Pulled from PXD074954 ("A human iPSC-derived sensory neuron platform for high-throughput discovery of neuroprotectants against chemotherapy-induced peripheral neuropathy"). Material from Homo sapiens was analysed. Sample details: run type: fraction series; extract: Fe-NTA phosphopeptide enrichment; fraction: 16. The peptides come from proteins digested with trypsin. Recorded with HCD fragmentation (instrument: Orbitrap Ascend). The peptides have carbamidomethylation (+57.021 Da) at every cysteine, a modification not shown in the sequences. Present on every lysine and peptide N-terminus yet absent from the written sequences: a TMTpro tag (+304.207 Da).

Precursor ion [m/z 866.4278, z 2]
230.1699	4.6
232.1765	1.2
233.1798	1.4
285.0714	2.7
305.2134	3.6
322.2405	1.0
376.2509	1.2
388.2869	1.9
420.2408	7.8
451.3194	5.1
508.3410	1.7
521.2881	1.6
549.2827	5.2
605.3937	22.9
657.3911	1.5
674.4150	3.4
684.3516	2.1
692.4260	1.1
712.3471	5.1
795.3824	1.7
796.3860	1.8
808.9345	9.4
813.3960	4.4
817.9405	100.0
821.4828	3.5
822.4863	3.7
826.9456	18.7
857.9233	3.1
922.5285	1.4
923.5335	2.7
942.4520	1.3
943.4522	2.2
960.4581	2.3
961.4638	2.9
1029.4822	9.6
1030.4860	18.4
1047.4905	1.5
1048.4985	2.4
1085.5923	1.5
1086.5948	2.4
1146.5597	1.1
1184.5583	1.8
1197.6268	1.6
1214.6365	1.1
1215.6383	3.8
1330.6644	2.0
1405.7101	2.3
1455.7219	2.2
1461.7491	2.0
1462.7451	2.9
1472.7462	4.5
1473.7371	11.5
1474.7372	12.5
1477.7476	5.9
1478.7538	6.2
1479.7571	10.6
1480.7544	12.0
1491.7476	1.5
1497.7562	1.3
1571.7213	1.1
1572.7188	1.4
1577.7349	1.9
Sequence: DEYTFS[Phospho]PGK
Confidence: 0.99
Elemental formula: C63[13C]14H117N12[15N]4O26P | Calculated mass: 1730.8414 Da | Precursor mass error: -0.2 ppm | Matched intensity: 25% | Bonds covered: 8 of 8 | Protein match: DNA topoisomerase 2-beta (TOP2B, Q02880)
Ion assignments: 605.3937: y3, 1029.4822: b6-H3PO4, 420.2408: b1, 549.2827: b2, 712.3471: b3, 451.3194: y1, 813.3960: b4, 822.4863: y5-H3PO4 13C, 305.2134: whole tag, 821.4828: y5-H3PO4, 674.4150: y4-H3PO4, 960.4581: b5, 684.3516: a3, 508.3410: y2, 795.3824: b4-H2O, 521.2881: a2, 1085.5923: y7-H3PO4, 922.5285: y6-H3PO4, 942.4520: b5-H2O, 1214.6365: y8-H3PO4